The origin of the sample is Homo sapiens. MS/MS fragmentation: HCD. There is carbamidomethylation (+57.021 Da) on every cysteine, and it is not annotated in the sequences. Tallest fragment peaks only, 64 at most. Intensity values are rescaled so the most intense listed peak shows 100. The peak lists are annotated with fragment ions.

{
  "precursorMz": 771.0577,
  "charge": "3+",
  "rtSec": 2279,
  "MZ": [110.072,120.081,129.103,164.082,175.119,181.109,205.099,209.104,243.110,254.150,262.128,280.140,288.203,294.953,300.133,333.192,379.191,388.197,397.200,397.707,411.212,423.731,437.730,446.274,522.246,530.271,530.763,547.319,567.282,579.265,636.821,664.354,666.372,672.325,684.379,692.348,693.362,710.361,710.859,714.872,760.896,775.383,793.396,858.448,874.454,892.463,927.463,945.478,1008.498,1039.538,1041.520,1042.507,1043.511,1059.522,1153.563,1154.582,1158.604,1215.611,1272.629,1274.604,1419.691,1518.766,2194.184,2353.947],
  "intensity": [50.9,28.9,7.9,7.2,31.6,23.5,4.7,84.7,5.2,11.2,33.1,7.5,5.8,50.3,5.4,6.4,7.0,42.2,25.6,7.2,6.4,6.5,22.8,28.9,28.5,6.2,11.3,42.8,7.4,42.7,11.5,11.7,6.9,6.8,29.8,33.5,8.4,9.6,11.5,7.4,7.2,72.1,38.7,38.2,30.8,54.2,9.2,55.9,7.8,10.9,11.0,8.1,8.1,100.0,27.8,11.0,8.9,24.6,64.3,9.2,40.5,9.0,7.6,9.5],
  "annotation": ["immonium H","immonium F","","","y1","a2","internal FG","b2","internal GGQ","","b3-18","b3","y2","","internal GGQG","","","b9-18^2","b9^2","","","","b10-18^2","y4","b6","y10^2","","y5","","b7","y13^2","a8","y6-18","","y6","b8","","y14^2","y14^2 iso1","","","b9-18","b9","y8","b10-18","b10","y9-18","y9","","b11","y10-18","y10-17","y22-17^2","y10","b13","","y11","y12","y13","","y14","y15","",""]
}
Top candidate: HAAGGQGLTVFGGVNSSSHTGTLR
Assignment confidence: 0.99
Modified residues: none
Molecular formula: C97H155N33O33
Precursor mass error: +2.1 ppm
Cleavages seen: 18 of 23
From protein: Tyrosine-protein kinase Fyn (FYN, P06241)
Position in protein: 54-77
Species: Homo sapiens